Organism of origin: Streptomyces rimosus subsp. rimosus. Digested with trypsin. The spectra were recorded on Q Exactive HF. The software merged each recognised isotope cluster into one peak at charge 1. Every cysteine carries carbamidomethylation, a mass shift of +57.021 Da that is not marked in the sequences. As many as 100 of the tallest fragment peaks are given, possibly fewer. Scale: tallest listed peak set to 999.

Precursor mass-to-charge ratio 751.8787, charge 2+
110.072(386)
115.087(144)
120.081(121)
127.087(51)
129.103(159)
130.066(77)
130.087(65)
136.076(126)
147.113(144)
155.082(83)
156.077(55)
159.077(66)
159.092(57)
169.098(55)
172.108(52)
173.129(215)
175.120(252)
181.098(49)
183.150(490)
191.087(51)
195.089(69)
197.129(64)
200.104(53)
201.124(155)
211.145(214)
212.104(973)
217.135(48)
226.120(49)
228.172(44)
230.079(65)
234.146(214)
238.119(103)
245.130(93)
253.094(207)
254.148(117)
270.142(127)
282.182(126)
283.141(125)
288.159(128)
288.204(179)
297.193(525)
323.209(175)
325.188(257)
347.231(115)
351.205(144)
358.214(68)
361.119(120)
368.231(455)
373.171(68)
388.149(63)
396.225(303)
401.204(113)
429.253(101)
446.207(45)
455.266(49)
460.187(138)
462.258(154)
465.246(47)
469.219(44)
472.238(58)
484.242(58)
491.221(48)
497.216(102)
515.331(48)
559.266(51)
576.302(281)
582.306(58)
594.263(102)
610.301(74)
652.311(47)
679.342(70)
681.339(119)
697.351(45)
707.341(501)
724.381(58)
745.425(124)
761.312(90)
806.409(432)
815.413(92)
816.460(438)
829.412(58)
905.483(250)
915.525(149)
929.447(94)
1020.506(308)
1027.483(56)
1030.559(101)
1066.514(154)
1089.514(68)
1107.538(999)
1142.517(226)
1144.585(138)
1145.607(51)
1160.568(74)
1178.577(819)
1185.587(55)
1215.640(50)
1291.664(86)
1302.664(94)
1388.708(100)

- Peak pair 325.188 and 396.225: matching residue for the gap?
  The gap is 71.037, which matches alanine (A), residue mass 71.037.

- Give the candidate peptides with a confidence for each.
  GGPLASDVVMNDISK
P(correct): 0.99

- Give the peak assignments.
  y10 at 1107.54, b3 at 212.10, y11 at 1178.58, a4 at 297.19, y6 at 707.34, internal PL-CO at 183.15, a5 at 368.23, y7 at 806.41, y9 at 1020.51, b5 at 396.23, y5 at 576.30, b4 at 325.19, y8 at 905.48, internal IS-CO at 173.13, internal PL at 211.15, y2 at 234.15, y1-H2O at 129.10, internal IS at 201.12, y4 at 462.26, y1 at 147.11, internal VMND at 460.19, internal PLA at 282.18, internal MND at 361.12, y3 at 347.23, internal SDVV at 401.20, y13 at 1388.71, y12 at 1291.66, internal GP at 155.08, y11-H2O at 1160.57, b8-H2O at 679.34, internal ASDV at 373.17, internal AS at 159.08, internal ND at 230.08, y1-NH3 at 130.09, internal PLASD at 484.24, internal GP-CO at 127.09, b6-H2O at 465.25, b8 at 697.35

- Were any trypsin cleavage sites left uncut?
  Zero missed sites.